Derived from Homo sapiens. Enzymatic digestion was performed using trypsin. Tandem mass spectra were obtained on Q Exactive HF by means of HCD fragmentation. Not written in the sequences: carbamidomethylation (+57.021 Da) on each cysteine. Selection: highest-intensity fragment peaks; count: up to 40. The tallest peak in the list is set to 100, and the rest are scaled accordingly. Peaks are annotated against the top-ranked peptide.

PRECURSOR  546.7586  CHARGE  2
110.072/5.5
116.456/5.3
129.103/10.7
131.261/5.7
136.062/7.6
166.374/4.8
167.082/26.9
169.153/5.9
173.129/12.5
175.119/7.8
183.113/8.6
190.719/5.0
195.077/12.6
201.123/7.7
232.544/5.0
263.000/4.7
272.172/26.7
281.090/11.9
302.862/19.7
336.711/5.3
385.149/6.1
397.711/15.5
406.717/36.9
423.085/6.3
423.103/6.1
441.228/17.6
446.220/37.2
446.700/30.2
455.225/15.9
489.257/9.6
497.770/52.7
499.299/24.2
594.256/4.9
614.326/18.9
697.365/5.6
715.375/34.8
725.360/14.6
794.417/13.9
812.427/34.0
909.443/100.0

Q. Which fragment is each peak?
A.
  175.119 y1 +R
  272.172 y2 +P
  499.299 y4 +NL
  614.326 y5 +D
  715.375 y6 +T
  812.427 y7 +P
  406.717 y7 2+
  281.090 b2 +LS(ph)
  697.365 y6-H2O
  794.417 y7-H2O
  397.711 y7-H2O 2+
  441.228 y8-H3PO4 2+
  183.113 b2-H3PO4
  497.770 precursor-H3PO4 2+

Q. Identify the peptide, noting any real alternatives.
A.
1. LS(ph)PTDNLPR | near certain, 99%